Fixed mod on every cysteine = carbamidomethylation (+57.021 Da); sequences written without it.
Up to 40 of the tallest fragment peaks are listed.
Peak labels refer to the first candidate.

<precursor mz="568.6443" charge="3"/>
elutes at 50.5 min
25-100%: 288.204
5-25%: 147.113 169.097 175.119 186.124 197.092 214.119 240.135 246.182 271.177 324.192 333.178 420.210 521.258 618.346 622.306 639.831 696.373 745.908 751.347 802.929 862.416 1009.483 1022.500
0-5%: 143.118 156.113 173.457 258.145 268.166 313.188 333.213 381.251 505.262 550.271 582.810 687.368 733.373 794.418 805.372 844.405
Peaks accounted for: 147.11 is y1+ | 333.18 is y3+ | 420.21 is y4+ | 521.26 is y5+ | 622.31 is y6+ | 751.35 is y7+ | 1022.50 is y10+ | 582.81 is y11++ | 639.83 is y12++ | 696.37 is y13++ | 745.91 is y14++ | 802.93 is y15++ | 214.12 is b2+ | 313.19 is b3+ | 258.15 is y2-H2O+ | 687.37 is y13-H2O++ | 794.42 is y15-NH3++ | 197.09 is b2-NH3+ | 186.12 is a2+
Top hit: VNVINK(me)GTIETTSGEK
P(correct): 0.90
Modifications: methylation on K6 | Theoretical neutral mass: 1702.9101 Da | Error: +0.6 ppm | Cleavages seen: 12 of 15 | Protein match: Outer membrane autotransporter barrel domain protein (HMPREF0397_1639, D5REK4) | Protein positions: 2092-2107 | Organism: Fusobacterium nucleatum | Measured neutral mass: 1702.911 Da

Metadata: The biological material was derived from Fusobacterium nucleatum subsp. nucleatum ATCC 23726. Experimental condition: strain: ATCC 23726; material: cells; genome: NZ_CP028109.1. The peptides result from digestion with trypsin. MS instrument: Orbitrap Fusion | fragmentation: HCD.